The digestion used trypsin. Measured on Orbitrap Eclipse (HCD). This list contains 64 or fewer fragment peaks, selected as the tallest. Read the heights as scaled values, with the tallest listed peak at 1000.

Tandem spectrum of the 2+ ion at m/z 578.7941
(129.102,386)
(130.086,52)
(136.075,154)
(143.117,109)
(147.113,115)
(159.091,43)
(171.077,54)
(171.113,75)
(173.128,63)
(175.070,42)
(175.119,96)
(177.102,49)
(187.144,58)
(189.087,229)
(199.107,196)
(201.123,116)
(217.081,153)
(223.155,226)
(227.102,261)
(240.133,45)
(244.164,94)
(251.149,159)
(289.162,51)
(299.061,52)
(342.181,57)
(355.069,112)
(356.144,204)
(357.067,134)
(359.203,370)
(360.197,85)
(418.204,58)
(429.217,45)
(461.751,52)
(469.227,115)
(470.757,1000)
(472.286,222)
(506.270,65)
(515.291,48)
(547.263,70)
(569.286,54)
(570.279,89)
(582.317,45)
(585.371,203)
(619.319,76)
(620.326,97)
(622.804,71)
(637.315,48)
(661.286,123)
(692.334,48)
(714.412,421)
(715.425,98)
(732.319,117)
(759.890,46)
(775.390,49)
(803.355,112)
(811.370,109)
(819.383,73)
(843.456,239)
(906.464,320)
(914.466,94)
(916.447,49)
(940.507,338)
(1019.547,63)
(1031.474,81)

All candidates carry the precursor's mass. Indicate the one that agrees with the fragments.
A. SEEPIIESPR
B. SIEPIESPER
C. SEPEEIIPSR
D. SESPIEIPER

Answer C: SEPEEIIPSR.

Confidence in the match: very strong, 99%
Fragment ions:
175.119 → y1
359.203 → y3
472.286 → y4
585.371 → y5
714.412 → y6
843.456 → y7
940.507 → y8
470.757 → y8(2+)
217.081 → b2
461.751 → y8-H2O(2+)
189.087 → a2
570.279 → prec-NH3(2+)
199.107 → int. EP-CO
227.102 → int. EP
356.144 → int. EPE
469.227 → int. PEEI